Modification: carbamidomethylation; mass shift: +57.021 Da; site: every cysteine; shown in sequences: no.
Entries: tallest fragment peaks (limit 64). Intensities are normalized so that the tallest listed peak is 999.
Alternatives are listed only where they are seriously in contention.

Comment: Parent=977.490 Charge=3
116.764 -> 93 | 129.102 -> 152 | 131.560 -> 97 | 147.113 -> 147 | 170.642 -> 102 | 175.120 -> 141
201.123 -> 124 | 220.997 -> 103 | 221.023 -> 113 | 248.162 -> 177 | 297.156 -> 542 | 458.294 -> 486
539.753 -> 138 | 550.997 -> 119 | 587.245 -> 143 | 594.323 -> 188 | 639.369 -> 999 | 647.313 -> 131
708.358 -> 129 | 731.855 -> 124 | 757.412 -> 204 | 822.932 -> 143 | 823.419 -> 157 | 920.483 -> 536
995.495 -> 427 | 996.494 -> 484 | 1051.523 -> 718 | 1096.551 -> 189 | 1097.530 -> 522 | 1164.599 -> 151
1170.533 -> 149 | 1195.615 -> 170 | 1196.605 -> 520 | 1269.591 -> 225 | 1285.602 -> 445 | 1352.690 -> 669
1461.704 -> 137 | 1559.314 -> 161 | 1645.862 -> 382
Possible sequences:
1. MGQLGLGNQTDAVPSPAQIMYNGQPITK selected as M+1, moderate, 75%
2. MGQLGLGNQTDAVPSPAQ[Deamidated]IMYNGQPITK, very weak, 10%
From protein: Protein RCC2 (RCC2, Q9P258)
Taxon: Homo sapiens
Neutral mass: 2929.448 Da (M+1 peak)
Peak annotations under the best match:
116.764 -> 93 "?" | 129.102 -> 152 "y1-H2O" | 131.560 -> 97 "?" | 147.113 -> 147 "y1" | 170.642 -> 102 "?" | 175.120 -> 141 "?"
201.123 -> 124 "?" | 220.997 -> 103 "?" | 221.023 -> 113 "?" | 248.162 -> 177 "y2" | 297.156 -> 542 "PAQ internal" | 458.294 -> 486 "y4"
539.753 -> 138 "?" | 550.997 -> 119 "?" | 587.245 -> 143 "?" | 594.323 -> 188 "PSPAQI internal" | 639.369 -> 999 "?" | 647.313 -> 131 "?"
708.358 -> 129 "?" | 731.855 -> 124 "?" | 757.412 -> 204 "y7" | 822.932 -> 143 "y15 2+" | 823.419 -> 157 "?" | 920.483 -> 536 "y8"
995.495 -> 427 "?" | 996.494 -> 484 "?" | 1051.523 -> 718 "y9" | 1096.551 -> 189 "?" | 1097.530 -> 522 "?" | 1164.599 -> 151 "y10"
1170.533 -> 149 "?" | 1195.615 -> 170 "?" | 1196.605 -> 520 "?" | 1269.591 -> 225 "?" | 1285.602 -> 445 "b13" | 1352.690 -> 669 "?"
1461.704 -> 137 "?" | 1559.314 -> 161 "?" | 1645.862 -> 382 "?"

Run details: In terms of species, the sample is from Homo sapiens. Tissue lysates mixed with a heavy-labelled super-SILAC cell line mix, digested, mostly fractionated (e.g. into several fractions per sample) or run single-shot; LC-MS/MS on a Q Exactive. The sample: strain: MCF7; material: cell line. Digestion was done with trypsin. Spectra were acquired by HCD fragmentation.